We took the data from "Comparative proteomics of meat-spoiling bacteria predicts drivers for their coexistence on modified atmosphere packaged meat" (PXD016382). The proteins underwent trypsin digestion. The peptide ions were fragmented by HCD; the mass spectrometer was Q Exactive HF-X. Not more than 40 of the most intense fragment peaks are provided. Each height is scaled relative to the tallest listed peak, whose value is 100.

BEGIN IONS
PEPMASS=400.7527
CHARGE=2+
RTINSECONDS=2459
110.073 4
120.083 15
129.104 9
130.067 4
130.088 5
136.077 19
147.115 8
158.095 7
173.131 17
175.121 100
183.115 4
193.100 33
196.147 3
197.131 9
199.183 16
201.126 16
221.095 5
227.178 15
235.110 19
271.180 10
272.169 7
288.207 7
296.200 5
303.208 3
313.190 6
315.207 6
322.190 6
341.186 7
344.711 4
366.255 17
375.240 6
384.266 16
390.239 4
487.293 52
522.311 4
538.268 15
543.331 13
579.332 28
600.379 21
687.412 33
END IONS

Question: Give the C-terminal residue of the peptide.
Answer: Lysine, symbol K.

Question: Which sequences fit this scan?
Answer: LSLPSGVK
Conf.: 0.99

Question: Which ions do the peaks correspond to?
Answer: y1-H2O 129.104, y1-NH3 130.088, y1 147.115, a2 173.131, b2-H2O 183.115, b2 201.126, b3-H2O 296.200, y3 303.208, internal PSGV 341.186, y4 390.239, y5 487.293, y6 600.379, y7 687.412

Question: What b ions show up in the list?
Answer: b2.

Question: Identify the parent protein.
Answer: Lipase chaperone (KII88_03015, A0AB35FYG5, Leuconostoc gelidum), residues 189 to 196.